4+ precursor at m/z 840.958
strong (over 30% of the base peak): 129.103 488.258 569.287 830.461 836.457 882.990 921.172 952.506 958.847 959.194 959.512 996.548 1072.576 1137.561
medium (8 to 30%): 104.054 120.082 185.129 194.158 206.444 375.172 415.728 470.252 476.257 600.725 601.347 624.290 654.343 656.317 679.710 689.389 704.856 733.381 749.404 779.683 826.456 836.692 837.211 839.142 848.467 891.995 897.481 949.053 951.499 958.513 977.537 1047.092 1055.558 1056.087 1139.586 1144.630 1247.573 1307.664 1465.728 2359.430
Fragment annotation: imm(M) 104.054; imm(F) 120.082; internal LA 185.129; b3 375.172; b4-H2O 470.252; y8^2 476.257; b4 488.258; y10^2 569.287; b5 601.347; y12^2 654.343; y6 689.389; y13^2 704.856; y14^2 733.381; b13^2 749.404; y7 836.457; precursor-NH3^4 836.692; b16-H2O^2 882.990; b16^2 891.995; y8 951.499; y8+i 952.506; y27^3 958.513; y27^3+i 958.847; b20-H2O^2 1047.092; b20^2 1056.087; y10 1137.561; b10-H2O 1139.586; y12 1307.664; y14 1465.728
Suggested sequence: MDKILANEEIRALITALGTGIGEDFDLSKAR, probability 90%
Chemical formula: C146H246N40O48S
Theoretical neutral mass: 3359.7759 Da
Share of listed intensity explained: 55%
Observed mass: 3359.803 Da
Order taken from the database: M1-K3, A6-L13, I14-A16, G22-E23, D26-R31

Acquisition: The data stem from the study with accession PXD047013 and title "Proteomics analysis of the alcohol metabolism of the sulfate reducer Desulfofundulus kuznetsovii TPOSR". Sample organism: Desulfofundulus sp. TPOSR. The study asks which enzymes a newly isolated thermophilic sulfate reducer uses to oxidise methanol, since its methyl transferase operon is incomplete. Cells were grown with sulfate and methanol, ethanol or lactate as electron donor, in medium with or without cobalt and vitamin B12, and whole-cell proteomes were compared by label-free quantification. The sample: strain: TPOSR (DSM 110707); genome: GCF_011393055.1; material: cells; treatment: lactate (20 mM) as electron donor; time: mid-exponential phase. Peptides were produced with trypsin as the protease. Fragmentation: HCD; instrument: Orbitrap Exploris 480.